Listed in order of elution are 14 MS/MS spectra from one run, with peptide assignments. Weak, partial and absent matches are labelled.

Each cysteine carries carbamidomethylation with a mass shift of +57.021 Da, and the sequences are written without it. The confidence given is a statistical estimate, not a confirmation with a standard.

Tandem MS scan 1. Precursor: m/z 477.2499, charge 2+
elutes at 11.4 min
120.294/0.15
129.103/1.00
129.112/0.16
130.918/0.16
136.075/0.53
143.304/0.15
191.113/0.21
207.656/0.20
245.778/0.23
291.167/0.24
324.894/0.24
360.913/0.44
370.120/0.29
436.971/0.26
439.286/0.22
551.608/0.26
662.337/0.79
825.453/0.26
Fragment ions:
| m/z | ion |
|---|---|
| 662.337 | y6 |
| 129.103 | y1-18 |
| 136.075 | imm(Y) |
Top candidate: KYVDEATK
Match probability: 60%
Neutral mass: 952.485 Da

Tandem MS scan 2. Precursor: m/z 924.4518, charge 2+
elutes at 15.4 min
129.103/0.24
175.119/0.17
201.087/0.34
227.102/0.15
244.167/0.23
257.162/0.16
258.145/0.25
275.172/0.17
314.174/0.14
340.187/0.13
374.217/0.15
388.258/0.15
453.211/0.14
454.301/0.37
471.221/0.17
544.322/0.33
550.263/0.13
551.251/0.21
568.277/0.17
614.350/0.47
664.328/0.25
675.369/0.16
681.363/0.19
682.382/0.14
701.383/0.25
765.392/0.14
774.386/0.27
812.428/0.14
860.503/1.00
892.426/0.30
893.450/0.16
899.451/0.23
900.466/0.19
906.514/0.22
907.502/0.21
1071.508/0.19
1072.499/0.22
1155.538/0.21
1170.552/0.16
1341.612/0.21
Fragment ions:
| m/z | ion |
|---|---|
| 275.172 | y2 +QK |
| 388.258 | y3 +L |
| 614.350 | y5 +PE |
| 701.383 | y6 +S |
| 129.103 | y1-18 |
| 257.162 | y2-18 |
| 258.145 | y2-17 |
| 1170.552 | b11-64 |
Top candidate: KAEQMGM[+15.9949]QNLSPELQK
Match probability: 45%
Other contenders: KAEQM[+15.9949]GMQNLSPELQK (confidence 45%)
Organism: Vibrio cholerae; Neutral mass: 1846.889 Da

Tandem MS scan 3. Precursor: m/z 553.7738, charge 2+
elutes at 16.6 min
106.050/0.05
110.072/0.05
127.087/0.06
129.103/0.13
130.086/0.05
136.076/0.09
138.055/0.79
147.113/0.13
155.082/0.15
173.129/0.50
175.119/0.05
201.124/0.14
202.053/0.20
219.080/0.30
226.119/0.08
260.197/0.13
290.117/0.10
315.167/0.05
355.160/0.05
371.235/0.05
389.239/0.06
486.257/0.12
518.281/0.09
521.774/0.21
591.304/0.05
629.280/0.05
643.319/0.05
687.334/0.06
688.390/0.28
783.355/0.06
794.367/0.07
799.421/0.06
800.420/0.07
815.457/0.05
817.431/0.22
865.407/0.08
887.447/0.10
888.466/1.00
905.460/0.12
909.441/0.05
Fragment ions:
| m/z | ion |
|---|---|
| 147.113 | y1 +K |
| 260.197 | y2 +L |
| 389.239 | y3 +E |
| 518.281 | y4 +E |
| 688.390 | y6 +GL |
| 817.431 | y7 +E |
| 888.466 | y8 +A |
| 219.080 | b2 +AM[+15.9949] |
| 290.117 | b3 +A |
| 129.103 | y1-18 |
| 130.086 | y1-17 |
| 799.421 | y7-18 |
| 155.082 | b2-64 |
| 226.119 | b3-64 |
| 355.160 | b4-64 |
| 783.355 | b8-64 |
| 521.774 | prec-64^2 |
Top candidate: AM[+15.9949]AEGLEELK
Match probability: 99%
Chemical formula: C46H79N11O18S; Cleavages seen: 7 of 9; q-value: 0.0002; Organism: Vibrio cholerae; Neutral mass: 1105.533 Da

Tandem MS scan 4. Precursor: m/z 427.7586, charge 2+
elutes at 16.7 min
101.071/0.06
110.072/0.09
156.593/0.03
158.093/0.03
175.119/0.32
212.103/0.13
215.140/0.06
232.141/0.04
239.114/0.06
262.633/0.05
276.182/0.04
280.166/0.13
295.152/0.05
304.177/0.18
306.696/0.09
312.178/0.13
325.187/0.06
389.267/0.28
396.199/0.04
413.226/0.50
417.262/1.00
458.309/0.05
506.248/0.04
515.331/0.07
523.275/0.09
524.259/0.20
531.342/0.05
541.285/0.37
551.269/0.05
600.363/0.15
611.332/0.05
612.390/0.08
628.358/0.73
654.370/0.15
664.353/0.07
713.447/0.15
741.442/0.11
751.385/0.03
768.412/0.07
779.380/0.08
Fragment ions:
| m/z | ion |
|---|---|
| 175.119 | y1 +R |
| 458.309 | y4 +AVI |
| 515.331 | y5 +G |
| 612.390 | y6 +P |
| 306.696 | y6^2 |
| 158.093 | y1-17 |
| 215.140 | a2 |
Top candidate: ELPGAVIR
Match probability: 90%
Chemical formula: C38H67N11O11; Cleavages seen: 4 of 7; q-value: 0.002; Organism: Vibrio cholerae; Neutral mass: 853.503 Da
Looks chimeric with: RFLPNLQTHR (3+), giving b2 304.177, y2 312.178, y3 413.226, b3 417.262, y4 541.285, b5 628.358, y5 654.370, b6 741.442, y6 768.412

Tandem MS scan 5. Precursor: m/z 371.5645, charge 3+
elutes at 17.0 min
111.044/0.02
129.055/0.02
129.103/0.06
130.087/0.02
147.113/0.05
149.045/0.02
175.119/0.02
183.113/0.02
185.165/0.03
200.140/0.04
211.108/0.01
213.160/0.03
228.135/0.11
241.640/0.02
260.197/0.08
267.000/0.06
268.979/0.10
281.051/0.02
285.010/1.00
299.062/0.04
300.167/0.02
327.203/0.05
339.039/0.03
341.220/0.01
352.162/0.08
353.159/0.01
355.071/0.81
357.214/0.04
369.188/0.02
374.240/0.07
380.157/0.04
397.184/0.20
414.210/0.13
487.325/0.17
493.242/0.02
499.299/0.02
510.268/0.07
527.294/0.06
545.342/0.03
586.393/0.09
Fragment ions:
| m/z | ion |
|---|---|
| 147.113 | y1 +K |
| 260.197 | y2 +L |
| 374.240 | y3 +N |
| 487.325 | y4 +L |
| 586.393 | y5 +V |
| 300.167 | b3 +KGN |
| 414.210 | b4 +N |
| 527.294 | b5 +L |
| 129.103 | y1-18 |
| 130.087 | y1-17 |
| 357.214 | y3-17 |
| 397.184 | b4-17 |
| 510.268 | b5-17 |
| 499.299 | a5 |
| 327.203 | internal NLV |
| 341.220 | internal LNL |
Top candidate: KGNNLVLNLK
Match probability: 99%
Chemical formula: C49H89N15O14; Cleavages seen: 7 of 9; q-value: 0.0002; Organism: Vibrio cholerae; Neutral mass: 1111.672 Da

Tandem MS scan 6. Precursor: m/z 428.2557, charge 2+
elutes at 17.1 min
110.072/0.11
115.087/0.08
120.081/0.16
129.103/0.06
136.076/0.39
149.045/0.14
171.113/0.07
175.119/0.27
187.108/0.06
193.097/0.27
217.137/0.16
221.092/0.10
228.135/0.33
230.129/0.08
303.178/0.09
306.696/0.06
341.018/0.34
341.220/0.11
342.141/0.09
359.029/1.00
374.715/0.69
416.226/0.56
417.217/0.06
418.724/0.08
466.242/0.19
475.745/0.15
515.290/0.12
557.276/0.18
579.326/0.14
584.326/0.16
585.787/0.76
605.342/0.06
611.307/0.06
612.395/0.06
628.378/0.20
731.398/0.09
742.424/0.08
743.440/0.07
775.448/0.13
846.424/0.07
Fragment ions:
| m/z | ion |
|---|---|
| 175.119 | y1 +R |
| 416.226 | y4 +PGS |
| 515.290 | y5 +V |
| 628.378 | y6 +L |
| 742.424 | y7 +N |
| 228.135 | b2 +LN |
| 341.220 | b3 +L |
Top candidate: LNLVPGSR
Match probability: 99%
Chemical formula: C37H66N12O11; Cleavages seen: 5 of 7; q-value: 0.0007; Organism: Vibrio cholerae; Neutral mass: 854.497 Da

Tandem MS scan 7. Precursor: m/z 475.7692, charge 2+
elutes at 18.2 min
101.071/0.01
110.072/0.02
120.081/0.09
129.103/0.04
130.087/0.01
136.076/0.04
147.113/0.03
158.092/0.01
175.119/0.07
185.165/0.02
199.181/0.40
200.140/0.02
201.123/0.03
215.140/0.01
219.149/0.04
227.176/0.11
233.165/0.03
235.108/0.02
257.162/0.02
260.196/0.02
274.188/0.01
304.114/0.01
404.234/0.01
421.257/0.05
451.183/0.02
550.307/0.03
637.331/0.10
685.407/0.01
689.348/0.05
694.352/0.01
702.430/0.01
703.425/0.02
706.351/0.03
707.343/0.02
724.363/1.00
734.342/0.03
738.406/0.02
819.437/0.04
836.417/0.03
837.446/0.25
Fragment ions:
| m/z | ion |
|---|---|
| 175.119 | y1 +R |
| 274.188 | y2 +V |
| 421.257 | y3 +F |
| 637.331 | y5 +SE |
| 724.363 | y6 +S |
| 837.446 | y7 +L |
| 227.176 | b2 +IL |
| 158.092 | y1-17 |
| 257.162 | y2-17 |
| 404.234 | y3-17 |
| 706.351 | y6-18 |
| 707.343 | y6-17 |
| 819.437 | y7-18 |
| 199.181 | a2 |
| 201.123 | internal LS |
| 304.114 | internal SSE |
| 451.183 | internal SSEF |
| 120.081 | imm(F) |
Top candidate: ILSSEFVR
Match probability: 99%
Chemical formula: C43H71N11O13; Cleavages seen: 6 of 7; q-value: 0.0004; Organism: Vibrio cholerae; Neutral mass: 949.524 Da

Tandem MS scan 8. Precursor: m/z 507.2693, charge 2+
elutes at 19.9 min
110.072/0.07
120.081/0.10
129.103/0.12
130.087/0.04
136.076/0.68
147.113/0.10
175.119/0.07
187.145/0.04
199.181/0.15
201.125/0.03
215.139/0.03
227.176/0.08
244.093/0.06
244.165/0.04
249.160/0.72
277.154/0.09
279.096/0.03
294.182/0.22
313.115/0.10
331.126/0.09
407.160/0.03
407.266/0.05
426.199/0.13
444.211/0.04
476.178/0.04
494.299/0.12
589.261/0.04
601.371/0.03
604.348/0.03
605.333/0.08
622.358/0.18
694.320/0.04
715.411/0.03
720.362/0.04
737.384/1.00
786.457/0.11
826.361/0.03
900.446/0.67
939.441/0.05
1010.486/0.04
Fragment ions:
| m/z | ion |
|---|---|
| 147.113 | y1 +K |
| 294.182 | y2 +F |
| 407.266 | y3 +I |
| 494.299 | y4 +S |
| 622.358 | y5 +Q |
| 737.384 | y6 +D |
| 900.446 | y7 +Y |
| 277.154 | b2 +LY |
| 720.362 | b6 |
| 129.103 | y1-18 |
| 130.087 | y1-17 |
| 604.348 | y5-18 |
| 605.333 | y5-17 |
| 589.261 | b5-18 |
| 249.160 | a2 |
| 201.125 | internal SI |
| 244.093 | internal DQ |
| 279.096 | internal YD |
| 313.115 | internal DQS-18 |
| 331.126 | internal DQS |
| 407.160 | internal YDQ |
| 444.211 | internal DQSI |
| 120.081 | imm(F) |
| 136.076 | imm(Y) |
Top candidate: LYDQSIFK
Match probability: 99%
Chemical formula: C48H72N10O14; Cleavages seen: 7 of 7; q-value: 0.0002; Organism: Vibrio cholerae; Neutral mass: 1012.524 Da

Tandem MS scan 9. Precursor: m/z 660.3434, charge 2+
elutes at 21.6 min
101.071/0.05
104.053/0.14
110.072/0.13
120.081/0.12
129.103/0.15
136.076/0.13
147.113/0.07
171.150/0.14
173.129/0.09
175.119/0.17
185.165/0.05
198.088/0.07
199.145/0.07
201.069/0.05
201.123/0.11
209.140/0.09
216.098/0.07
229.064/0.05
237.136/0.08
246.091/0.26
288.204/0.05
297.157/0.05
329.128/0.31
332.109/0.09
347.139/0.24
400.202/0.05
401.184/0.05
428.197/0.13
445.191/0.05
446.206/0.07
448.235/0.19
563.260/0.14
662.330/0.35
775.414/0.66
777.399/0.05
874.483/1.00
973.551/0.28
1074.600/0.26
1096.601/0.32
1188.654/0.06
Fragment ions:
| m/z | ion |
|---|---|
| 175.119 | y1 +R |
| 288.204 | y2 +L |
| 448.235 | y3 +C |
| 563.260 | y4 +D |
| 662.330 | y5 +V |
| 775.414 | y6 +I |
| 874.483 | y7 +V |
| 973.551 | y8 +V |
| 1074.600 | y9 +T |
| 246.091 | b2 +MN |
| 347.139 | b3 +T |
| 446.206 | b4 +V |
| 229.064 | b2-17 |
| 329.128 | b3-18 |
| 428.197 | b4-18 |
| 171.150 | internal VV-28 |
| 173.129 | internal TV-28 |
| 198.088 | internal NT-18 |
| 199.145 | internal VV |
| 201.123 | internal TV |
| 216.098 | internal NT |
| 104.053 | imm(M) |
Top candidate: MNTVVIVDCLR
Match probability: 99%
Chemical formula: C55H98N16O17S2; Cleavages seen: 9 of 10; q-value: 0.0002; Organism: Vibrio cholerae; Neutral mass: 1318.672 Da

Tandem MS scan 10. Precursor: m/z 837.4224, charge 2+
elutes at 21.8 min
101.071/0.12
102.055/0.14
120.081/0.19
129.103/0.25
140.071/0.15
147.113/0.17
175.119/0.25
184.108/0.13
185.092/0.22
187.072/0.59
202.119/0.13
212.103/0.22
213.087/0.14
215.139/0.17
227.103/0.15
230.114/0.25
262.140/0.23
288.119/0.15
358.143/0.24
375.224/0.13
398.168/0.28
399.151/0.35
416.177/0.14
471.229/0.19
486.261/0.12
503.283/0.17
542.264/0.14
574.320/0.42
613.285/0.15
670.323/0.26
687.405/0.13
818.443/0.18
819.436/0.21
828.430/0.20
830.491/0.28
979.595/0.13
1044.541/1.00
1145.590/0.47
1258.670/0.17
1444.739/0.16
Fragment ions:
| m/z | ion |
|---|---|
| 147.113 | y1 +K |
| 262.140 | y2 +D |
| 375.224 | y3 +I |
| 503.283 | y4 +Q |
| 574.320 | y5 +A |
| 687.405 | y6 +I |
| 818.443 | y7 +M |
| 1044.541 | y9 +PE |
| 1145.590 | y10 +T |
| 1258.670 | y11 +I |
| 1444.739 | y13 +GE |
| 230.114 | b2 +QT |
| 416.177 | b4 +GE |
| 129.103 | y1-18 |
| 486.261 | y4-17 |
| 212.103 | b2-18 |
| 213.087 | b2-17 |
| 398.168 | b4-18 |
| 399.151 | b4-17 |
| 613.285 | b6-17 |
| 101.071 | a1 |
| 202.119 | a2 |
| 187.072 | internal GE |
| 215.139 | internal IT |
| 227.103 | internal PE |
| 288.119 | internal TGE |
| 358.143 | internal PEM |
| 471.229 | internal PEMI |
| 542.264 | internal PEMIA |
| 670.323 | internal PEMIAQ |
| 102.055 | imm(E) |
Top candidate: QTGEITPEMIAQIDK
Match probability: 99%
Chemical formula: C71H120N18O26S; Cleavages seen: 11 of 14; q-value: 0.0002; Organism: Vibrio cholerae; Neutral mass: 1672.830 Da

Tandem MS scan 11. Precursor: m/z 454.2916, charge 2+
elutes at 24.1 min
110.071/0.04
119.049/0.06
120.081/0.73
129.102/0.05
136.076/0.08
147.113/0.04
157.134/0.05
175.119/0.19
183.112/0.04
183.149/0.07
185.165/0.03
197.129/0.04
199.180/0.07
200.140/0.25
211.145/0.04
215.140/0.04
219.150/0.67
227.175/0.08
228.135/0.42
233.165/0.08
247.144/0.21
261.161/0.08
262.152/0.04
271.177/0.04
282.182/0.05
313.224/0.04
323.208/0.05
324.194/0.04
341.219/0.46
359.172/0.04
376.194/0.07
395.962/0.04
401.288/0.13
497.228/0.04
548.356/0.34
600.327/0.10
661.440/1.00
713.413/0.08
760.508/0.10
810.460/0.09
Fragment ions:
| m/z | ion |
|---|---|
| 175.119 | y1 +R |
| 401.288 | y3 +LL |
| 548.356 | y4 +F |
| 661.440 | y5 +L |
| 760.508 | y6 +V |
| 247.144 | b2 +FV |
| 271.177 | y2-17 |
| 219.150 | a2 |
| 199.180 | internal LL-28 |
| 227.175 | internal LL |
| 233.165 | internal LF-28 |
| 261.161 | internal LF |
| 120.081 | imm(F) |
Top candidate: FVLFLLR
Match probability: 95%
Other contenders: FVIFILR (confidence 5%)
Chemical formula: C47H74N10O8; Cleavages seen: 5 of 6; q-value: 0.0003; Neutral mass: 906.569 Da

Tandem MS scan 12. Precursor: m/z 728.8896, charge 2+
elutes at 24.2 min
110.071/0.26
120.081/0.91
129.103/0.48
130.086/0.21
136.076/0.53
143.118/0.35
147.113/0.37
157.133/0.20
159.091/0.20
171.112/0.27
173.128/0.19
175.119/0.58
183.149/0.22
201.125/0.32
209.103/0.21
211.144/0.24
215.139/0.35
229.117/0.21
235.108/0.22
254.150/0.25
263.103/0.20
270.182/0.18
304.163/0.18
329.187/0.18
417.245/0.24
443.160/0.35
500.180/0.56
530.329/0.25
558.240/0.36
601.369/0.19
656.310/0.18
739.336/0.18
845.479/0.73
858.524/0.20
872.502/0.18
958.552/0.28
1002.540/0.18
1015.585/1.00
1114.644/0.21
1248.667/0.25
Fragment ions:
| m/z | ion |
|---|---|
| 147.113 | y1 +K |
| 872.502 | y8 |
| 1114.644 | y10 +EL |
| 129.103 | y1-18 |
| 130.086 | y1-17 |
Top candidate: NPMELVDVADLLK
Match probability: 80%
Other contenders: VLREENDAQLAAK (confidence 10%)
Neutral mass: 1455.765 Da

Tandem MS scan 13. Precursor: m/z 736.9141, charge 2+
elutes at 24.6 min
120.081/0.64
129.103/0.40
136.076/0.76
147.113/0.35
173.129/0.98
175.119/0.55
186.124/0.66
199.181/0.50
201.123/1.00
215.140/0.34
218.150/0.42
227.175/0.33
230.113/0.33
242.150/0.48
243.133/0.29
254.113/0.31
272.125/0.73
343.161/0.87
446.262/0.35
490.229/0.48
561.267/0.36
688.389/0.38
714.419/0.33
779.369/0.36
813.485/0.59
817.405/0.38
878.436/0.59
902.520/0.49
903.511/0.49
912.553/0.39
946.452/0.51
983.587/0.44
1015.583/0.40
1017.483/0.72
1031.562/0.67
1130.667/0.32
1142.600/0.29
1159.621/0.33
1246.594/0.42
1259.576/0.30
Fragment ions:
| m/z | ion |
|---|---|
| 147.113 | y1 +K |
| 218.150 | y2 +A |
| 446.262 | y4 +LD |
| 688.389 | y6 +EI |
| 902.520 | y8 +TI |
| 1031.562 | y9 +E |
| 1159.621 | y10 +Q |
| 201.123 | b2 +SL |
| 129.103 | y1-18 |
| 1142.600 | y10-17 |
| 173.129 | a2 |
Top candidate: SLLQETIEILDAK
Match probability: 99%
Chemical formula: C65H113N15O23; Cleavages seen: 8 of 12; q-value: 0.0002; Organism: Vibrio cholerae; Neutral mass: 1471.814 Da
Looks chimeric with: ILTQAEAEIEAER (2+), giving y1 175.119, b2 227.175, y7 817.405, y8 946.452, y9 1017.483, y11 1246.594

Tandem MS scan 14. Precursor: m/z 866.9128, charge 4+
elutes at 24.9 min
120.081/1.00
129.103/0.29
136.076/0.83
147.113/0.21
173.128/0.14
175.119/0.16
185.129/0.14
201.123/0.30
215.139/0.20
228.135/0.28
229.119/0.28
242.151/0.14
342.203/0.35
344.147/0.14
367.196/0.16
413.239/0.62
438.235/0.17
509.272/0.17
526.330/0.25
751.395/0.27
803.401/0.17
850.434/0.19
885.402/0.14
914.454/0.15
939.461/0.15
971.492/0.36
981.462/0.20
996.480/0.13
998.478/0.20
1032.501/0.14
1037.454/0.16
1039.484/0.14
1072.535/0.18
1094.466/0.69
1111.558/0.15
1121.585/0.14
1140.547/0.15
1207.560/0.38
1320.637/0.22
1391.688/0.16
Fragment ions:
| m/z | ion |
|---|---|
| 147.113 | y1 +K |
| 367.196 | y3 +GY |
| 438.235 | y4 +A |
| 509.272 | y5 +A |
| 751.395 | y7 +EL |
| 914.454 | y8 +Y |
| 971.492 | y9 +G |
| 1072.535 | y10 +T |
| 1039.484 | b9 |
| 129.103 | y1-18 |
| 242.151 | internal AGL |
| 120.081 | imm(F) |
| 136.076 | imm(Y) |
Top candidate: MENLYFAGLFTDGELAKDVDYTGYELAAGYK
Match probability: 90%
Chemical formula: C159H230N34O51S; Cleavages seen: 9 of 30; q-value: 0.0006; Organism: Vibrio cholerae; Neutral mass: 3463.622 Da
Looks chimeric with: DIIAILGMDELSEADK (2+), giving b2 229.119, b3 342.203, b4 413.239, y10 1094.466, y12 1320.637

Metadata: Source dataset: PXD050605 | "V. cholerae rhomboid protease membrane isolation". This one is from Vibrio cholerae O1 biovar El Tor str. N16961. Conditions of this sample: strain: N16961; material: membrane fraction; fraction: gel band 10. Protease used: trypsin. The instrument in this experiment was Orbitrap Fusion Lumos.